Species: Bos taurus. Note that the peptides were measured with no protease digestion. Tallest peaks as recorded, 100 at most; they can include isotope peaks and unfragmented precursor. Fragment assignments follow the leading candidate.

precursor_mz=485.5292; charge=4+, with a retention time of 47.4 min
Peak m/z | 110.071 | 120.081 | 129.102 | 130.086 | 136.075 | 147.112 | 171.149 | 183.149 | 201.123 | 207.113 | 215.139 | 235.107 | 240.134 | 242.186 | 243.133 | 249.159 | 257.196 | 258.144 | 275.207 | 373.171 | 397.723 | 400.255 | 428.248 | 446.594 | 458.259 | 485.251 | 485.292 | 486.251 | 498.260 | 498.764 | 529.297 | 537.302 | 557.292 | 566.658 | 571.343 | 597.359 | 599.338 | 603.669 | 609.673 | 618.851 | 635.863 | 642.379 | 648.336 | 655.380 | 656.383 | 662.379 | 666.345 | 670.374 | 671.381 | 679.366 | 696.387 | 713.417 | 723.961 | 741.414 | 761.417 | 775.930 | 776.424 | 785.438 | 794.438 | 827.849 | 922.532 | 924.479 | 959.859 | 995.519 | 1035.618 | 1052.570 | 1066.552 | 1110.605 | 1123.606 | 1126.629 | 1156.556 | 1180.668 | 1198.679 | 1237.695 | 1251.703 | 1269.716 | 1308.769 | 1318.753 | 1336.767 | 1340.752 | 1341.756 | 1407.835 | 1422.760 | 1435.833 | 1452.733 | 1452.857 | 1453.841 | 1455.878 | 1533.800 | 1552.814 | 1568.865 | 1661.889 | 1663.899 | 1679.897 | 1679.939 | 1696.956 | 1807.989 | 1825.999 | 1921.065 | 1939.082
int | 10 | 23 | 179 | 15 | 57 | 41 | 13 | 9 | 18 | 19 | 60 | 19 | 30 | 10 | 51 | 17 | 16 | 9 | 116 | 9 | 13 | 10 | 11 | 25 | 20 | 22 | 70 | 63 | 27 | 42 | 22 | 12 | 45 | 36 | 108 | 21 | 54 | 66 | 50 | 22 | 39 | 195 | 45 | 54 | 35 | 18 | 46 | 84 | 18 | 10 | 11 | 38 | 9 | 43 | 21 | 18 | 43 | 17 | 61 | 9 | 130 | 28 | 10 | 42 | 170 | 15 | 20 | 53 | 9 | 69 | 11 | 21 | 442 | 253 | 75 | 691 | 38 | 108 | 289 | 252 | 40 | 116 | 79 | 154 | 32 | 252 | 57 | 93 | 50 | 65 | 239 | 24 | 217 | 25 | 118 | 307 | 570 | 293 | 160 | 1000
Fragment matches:
y1 +K: 147.112
y2 +K: 275.207
y4 +FD: 537.302
y5 +E: 666.345
y6 +K: 794.438
y6++: 397.723
y7 +K: 922.532
y8 +I: 1035.618
y9 +Y: 1198.679
y10 +A: 1269.716
y11 +A: 1340.752
y12 +I: 1453.841
y13 +D: 1568.865
y14 +K: 1696.956
y15 +E: 1825.999
b2 +IE: 243.133
b5 +KDI: 599.338
b6 +A: 670.374
b7 +A: 741.414
y1-H2O: 129.102
y1-NH3: 130.086
y2-H2O: 257.196
y5-H2O: 648.336
y6-H2O: 776.424
y9-H2O: 1180.668
y10-H2O: 1251.703
y12-H2O: 1435.833
y13-H2O++: 775.930
y14-NH3: 1679.939
y15-H2O: 1807.989
a2: 215.139
a5: 571.343
a6: 642.379
a7: 713.417
precursor: 1939.082
int. AY-CO: 207.113
int. AY: 235.107
int. EK-H2O: 240.134
int. IK: 242.186
int. EK: 258.144
int. EKD: 373.171
int. KDIA: 428.248
int. EKDI: 486.251
imm(F): 120.081
imm(Y): 136.075
b6 iso1: 671.381
y11 iso1: 1341.756
Sequences that fit:
  IEKDIAAYIKKEFDKK	high, 99%
Mods: none | Elemental formula: C90H147N21O26 | Calculated monoisotopic mass: 1938.0826 Da | Mass error: +2.6 ppm | Intensity explained: 68% | Protein's organism: Bos taurus | Neutral mass: 1938.088 Da | Order not shown by the fragments: F13-D14